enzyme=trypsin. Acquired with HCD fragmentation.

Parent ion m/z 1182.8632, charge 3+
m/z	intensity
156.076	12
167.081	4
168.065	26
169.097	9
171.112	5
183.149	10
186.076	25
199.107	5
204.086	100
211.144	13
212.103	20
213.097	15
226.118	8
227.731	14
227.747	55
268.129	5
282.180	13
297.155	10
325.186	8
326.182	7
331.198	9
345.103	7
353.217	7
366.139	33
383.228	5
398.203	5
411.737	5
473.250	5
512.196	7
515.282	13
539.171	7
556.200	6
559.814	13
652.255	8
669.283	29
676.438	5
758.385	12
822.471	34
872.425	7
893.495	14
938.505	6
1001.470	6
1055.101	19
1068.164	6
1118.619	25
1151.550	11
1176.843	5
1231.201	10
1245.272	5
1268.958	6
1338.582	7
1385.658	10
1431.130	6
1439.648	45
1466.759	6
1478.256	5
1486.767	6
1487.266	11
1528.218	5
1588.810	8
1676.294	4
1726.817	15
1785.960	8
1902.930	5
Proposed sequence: DDNPNLPPFQRPEAEAMC[+57.0215]TSFQENPTSFLGH - very likely
Elemental formula: C153H224N42O52S2
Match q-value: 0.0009
Order not fixed by the main ion series: D1-N3, P4-N5, P7-Q22, P25-S27
Annotated peaks: {"156.076": "y1", "213.097": "y2", "325.186": "internal PNL", "326.182": "y3", "345.103": "b3", "473.250": "y4", "539.171": "b5-NH3", "556.200": "b5", "652.255": "b6-NH3", "669.283": "b6", "758.385": "y7", "872.425": "y8", "1001.470": "y9", "1068.164": "y28 3+", "1431.130": "y25-NH3 2+", "1439.648": "y25 2+"}